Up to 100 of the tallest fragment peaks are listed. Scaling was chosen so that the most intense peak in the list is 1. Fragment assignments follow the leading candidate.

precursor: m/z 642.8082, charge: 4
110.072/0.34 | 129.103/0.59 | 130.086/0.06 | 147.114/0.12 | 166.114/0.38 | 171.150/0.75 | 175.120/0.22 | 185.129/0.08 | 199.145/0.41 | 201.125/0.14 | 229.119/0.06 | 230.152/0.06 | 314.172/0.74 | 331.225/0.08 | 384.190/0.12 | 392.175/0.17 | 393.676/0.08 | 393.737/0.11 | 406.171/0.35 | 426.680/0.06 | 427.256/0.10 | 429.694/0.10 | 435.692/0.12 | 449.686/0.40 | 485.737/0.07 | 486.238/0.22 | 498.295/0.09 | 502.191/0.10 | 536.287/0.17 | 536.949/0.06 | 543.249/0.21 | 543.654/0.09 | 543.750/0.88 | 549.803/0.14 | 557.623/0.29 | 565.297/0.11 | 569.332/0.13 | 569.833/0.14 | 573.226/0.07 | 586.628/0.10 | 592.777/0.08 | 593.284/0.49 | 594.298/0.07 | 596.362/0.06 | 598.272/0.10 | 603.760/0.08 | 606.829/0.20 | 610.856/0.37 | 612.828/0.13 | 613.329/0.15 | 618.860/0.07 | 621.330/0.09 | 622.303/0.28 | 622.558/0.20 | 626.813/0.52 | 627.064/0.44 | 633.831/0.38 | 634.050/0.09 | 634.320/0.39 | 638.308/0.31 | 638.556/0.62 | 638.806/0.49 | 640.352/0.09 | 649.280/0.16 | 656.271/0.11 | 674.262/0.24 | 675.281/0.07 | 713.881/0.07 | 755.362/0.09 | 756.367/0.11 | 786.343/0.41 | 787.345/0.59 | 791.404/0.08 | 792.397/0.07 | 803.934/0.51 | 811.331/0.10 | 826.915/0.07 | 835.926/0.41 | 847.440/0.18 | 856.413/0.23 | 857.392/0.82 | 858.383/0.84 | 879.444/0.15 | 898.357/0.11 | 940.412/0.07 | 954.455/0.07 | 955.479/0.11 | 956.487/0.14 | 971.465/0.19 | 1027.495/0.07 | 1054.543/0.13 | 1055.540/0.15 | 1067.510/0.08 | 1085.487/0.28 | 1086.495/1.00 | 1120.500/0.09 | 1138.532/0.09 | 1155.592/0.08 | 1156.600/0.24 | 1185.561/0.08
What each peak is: 175.12: y1, 331.23: y2, 166.11: y2^2, 393.74: y7^2, 640.35: y11^2, 713.88: y12^2, 835.93: y14^2, 557.62: y14^3, 879.44: y15^2, 586.63: y15^3, 502.19: b4, 573.23: b5, 674.26: b6, 811.33: b7, 406.17: b7^2, 898.36: b8, 449.69: b8^2, 826.92: y14-18^2, 847.44: y15-64^2, 656.27: b6-18, 638.31: parent-18^4, 638.56: parent-17^4, 110.07: imm H, 638.81: parent-17^4 iso1
Best hit: RDDDATHSPM(+15.99)FHQVEGLAVDRR
How sure: 90%
Modified residues: oxidation on M10; Explained intensity: 24%; Bonds covered: 10 of 21; Measured neutral mass: 2567.204 Da; Order taken from the database: R1-D4, P9-M10, H12-E15, G16-D20

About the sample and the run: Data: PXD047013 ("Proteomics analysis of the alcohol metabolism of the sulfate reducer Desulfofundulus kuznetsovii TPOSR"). The sample was prepared from Desulfofundulus sp. TPOSR. Recorded for this sample: strain: TPOSR (DSM 110707); genome: GCF_011393055.1; material: cells; treatment: lactate (20 mM) as electron donor; time: mid-exponential phase. The digesting enzyme was trypsin. The instrument was Orbitrap Exploris 480, and the fragmentation method was HCD.